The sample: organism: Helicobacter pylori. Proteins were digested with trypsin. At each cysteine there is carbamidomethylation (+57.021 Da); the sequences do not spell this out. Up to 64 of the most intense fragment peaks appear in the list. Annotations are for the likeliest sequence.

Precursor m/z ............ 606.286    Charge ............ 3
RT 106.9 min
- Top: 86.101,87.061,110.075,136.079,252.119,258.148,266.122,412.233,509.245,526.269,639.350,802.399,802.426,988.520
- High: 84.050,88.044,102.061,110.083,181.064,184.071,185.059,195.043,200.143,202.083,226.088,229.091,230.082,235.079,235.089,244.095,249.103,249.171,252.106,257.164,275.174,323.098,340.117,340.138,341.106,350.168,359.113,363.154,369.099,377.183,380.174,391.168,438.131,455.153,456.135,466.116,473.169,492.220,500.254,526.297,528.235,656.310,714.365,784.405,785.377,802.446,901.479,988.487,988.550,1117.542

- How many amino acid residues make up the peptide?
  Number of residues: 15.

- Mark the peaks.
  * 202.08 = a2
* 230.08 = b2
* 258.15 = y2-NH3
* 275.17 = y2
* 341.11 = b3-H2O
* 350.17 = int SVY
* 359.11 = b3
* 412.23 = y3
* 455.15 = b4-H2O
* 456.14 = b4-NH3
* 473.17 = b4
* 509.25 = y4-NH3
* 526.27 = y4
* 639.35 = y5
* 785.38 = y13-H2O++
* 802.43 = y6
* 901.48 = y7
* 988.52 = y8
* 1117.54 = y9

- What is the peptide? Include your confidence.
  NDENNLESVYINHQK
Est. probability: 0.99

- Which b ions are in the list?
  b2, b3 and b4.

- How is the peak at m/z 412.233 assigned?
  The identity of the m/z 412.233 peak is y3: the last 3 residues (HQK), charge 1+.

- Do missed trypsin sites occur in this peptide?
  None were missed.

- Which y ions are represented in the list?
  y2, y3, y4, y5, y6, y7, y8 and y9.